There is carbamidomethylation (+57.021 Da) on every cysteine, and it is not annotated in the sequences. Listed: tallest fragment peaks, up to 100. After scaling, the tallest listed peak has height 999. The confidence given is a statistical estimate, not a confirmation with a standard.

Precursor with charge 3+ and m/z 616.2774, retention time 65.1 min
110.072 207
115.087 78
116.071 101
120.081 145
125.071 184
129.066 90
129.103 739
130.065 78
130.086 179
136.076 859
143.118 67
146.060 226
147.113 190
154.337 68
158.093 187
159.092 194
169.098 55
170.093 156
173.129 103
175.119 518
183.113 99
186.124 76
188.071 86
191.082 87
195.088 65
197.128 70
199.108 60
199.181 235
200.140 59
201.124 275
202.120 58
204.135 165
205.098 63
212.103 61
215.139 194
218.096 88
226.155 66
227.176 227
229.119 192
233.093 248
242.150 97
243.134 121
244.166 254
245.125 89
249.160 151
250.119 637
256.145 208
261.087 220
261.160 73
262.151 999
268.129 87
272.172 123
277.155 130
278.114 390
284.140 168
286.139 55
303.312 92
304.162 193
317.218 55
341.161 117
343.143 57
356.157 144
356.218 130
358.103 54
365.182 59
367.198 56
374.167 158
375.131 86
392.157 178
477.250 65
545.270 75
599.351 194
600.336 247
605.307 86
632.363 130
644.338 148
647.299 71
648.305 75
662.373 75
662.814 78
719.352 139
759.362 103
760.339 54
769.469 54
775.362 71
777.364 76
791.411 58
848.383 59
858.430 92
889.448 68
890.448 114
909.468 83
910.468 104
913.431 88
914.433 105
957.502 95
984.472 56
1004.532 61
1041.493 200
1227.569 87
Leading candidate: NYNMPWGAGHNQCLGK, probability 99%
Mods: only the fixed ones
Chemical formula: C79H115N25O23S2
Calculated mass: 1845.8039 Da
Precursor mass error: +3.5 ppm
Protein: Prostacyclin synthase (Ptgis, O35074)
Location: 430-445
Observed mass: 1845.810 Da
Interpreted peaks:
147.113  y1
204.135  y2
317.218  y3
477.250  y4
605.307  y5
719.352  y6
913.431  y8
984.472  y9
1041.493  y10
1227.569  y11
662.814  y12^2+
278.114  b2
392.157  b3
129.103  y1-18
130.086  y1-17
186.124  y2-18
261.087  b2-17
375.131  b3-17
250.119  a2
341.161  int. PWG
343.143  int. NMP
110.072  Imm-H
136.076  Imm-Y
159.092  Imm-W

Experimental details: The sample was obtained from Mus musculus. Sample conditions: strain: C57BL/6J; material: isolated lung alveolar type 2 cells; genotype: wild type (WT/CreERT). The proteins had been digested by trypsin. The peptide ions were fragmented by HCD; the mass spectrometer was Q Exactive HF.